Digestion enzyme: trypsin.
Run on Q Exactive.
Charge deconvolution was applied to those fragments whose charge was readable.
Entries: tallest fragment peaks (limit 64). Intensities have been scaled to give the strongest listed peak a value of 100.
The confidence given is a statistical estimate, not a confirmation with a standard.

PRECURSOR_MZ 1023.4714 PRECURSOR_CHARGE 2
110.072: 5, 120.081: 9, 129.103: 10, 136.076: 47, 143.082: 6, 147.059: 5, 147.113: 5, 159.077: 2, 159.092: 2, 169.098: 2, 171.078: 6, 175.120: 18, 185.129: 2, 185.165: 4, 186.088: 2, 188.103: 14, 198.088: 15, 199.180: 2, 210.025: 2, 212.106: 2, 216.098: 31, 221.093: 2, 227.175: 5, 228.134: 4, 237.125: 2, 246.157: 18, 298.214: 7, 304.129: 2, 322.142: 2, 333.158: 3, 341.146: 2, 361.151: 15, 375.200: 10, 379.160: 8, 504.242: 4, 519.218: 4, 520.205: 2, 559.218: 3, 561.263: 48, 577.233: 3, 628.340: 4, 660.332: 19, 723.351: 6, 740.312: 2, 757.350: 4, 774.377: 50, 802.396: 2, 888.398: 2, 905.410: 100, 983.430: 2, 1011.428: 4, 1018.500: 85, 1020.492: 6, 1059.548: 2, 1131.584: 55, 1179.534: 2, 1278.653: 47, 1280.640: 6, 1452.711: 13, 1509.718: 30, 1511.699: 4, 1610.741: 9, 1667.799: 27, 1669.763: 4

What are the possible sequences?
NTYGTGC[Propionamide]FLLMNVGEEAR - 90%

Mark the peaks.
y8+ (905.410) | y9+ (1018.500) | y10+ (1131.584) | y7+ (774.377) | y5+ (561.263) | y11+ (1278.653) | immonium Y (136.076) | b2+ (216.098) | y13+ (1509.718) | y15+ (1667.799) | y6+ (660.332) | y2+ (246.157) | y1+ (175.120) | b2-H2O+ (198.088) | b3-H2O+ (361.151) | a2+ (188.103) | y12+ (1452.711) | y3+ (375.200) | immonium F (120.081) | b3+ (379.160) | internal LL (227.175) | b5-H2O+ (519.218) | y4+ (504.242) | y7-NH3+ (757.350) | b9-NH3+ (1011.428) | y8-NH3+ (888.398) | internal TYG-H2O (304.129) | internal GT (159.077) | internal YG (221.093) | internal LL-CO (199.180) | b5-NH3+ (520.205) | internal TYG (322.142)

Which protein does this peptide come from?
Glycerol kinase, glycosomal (GK, Q9NJP9), residues 272 to 289.